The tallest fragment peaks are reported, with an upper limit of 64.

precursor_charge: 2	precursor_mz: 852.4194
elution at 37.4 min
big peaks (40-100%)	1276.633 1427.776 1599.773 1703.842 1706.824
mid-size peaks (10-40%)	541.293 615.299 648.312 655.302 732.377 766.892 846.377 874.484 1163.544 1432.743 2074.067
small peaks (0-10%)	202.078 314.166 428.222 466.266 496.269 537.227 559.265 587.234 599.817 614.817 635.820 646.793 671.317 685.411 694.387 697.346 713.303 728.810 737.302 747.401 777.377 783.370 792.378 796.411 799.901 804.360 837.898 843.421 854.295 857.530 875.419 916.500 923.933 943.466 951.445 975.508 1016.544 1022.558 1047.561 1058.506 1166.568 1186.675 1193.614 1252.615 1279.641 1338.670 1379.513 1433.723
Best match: GDVGVIC[Carbamidomethyl]ELITDGEVK (fairly high)
Modifications: carbamidomethylation on C7 | Error: -12.0 ppm | Bonds covered: 6 of 15 | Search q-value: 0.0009 | Protein match: 3,4-dihydroxy-2-butanone 4-phosphate synthase (PDIGIT_LOCUS3434, A0A9W4XG24) | Location: 183-198 | Taxon: Periconia digitata | Precursor neutral mass: 1702.824 Da
Interpreted peaks:
m/z 648.312: y6
m/z 874.484: y8
m/z 1163.544: y10
m/z 1276.633: y11
m/z 1432.743: y13
m/z 428.222: b5
m/z 541.293: b6
m/z 943.466: b9
m/z 843.421: parent-H2O++
m/z 1703.842: parent

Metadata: The sample derives from Periconia digitata. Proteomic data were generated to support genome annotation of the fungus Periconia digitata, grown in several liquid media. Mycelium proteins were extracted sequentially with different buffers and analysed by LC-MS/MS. Recorded for this sample: strain: Y3 (CNCM I-4278); material: mycelium. Proteins were proteolysed with trypsin. Analysis was carried out on timsTOF Pro.